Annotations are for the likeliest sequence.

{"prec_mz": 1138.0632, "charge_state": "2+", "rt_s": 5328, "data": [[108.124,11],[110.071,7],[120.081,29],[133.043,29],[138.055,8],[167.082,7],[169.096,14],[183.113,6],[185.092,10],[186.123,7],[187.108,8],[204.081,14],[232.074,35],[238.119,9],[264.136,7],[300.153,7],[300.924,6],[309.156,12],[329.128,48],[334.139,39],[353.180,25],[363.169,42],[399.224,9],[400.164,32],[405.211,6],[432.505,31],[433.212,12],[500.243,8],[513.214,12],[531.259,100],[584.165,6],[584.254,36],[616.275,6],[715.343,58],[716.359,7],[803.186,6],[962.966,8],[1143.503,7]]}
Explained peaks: 363.169 y(3) +C(cam)AL | 531.259 y(5) +PA | 715.343 y(7) +PS | 334.139 b(3) +FAD | 433.212 b(4) +V | 405.211 a(4) | 300.153 internal GLE | 329.128 internal PAC(cam) | 353.180 internal PSPA | 399.224 internal ADVL | 400.164 internal PAC(cam)A | 513.214 internal PSPAC(cam) | 120.081 imm(F) | 133.043 imm(C(cam))
Peptide matches:
- FADVLGLEEETLGSVPSPAC(cam)AL | 60%

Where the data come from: The biological material was derived from Mus musculus. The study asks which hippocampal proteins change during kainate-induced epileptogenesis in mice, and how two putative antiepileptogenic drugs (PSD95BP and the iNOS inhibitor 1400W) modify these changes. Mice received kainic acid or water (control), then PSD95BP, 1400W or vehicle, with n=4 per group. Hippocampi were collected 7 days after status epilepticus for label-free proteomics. Peptides were generated by digestion with trypsin. The mass spectrometer was Q Exactive.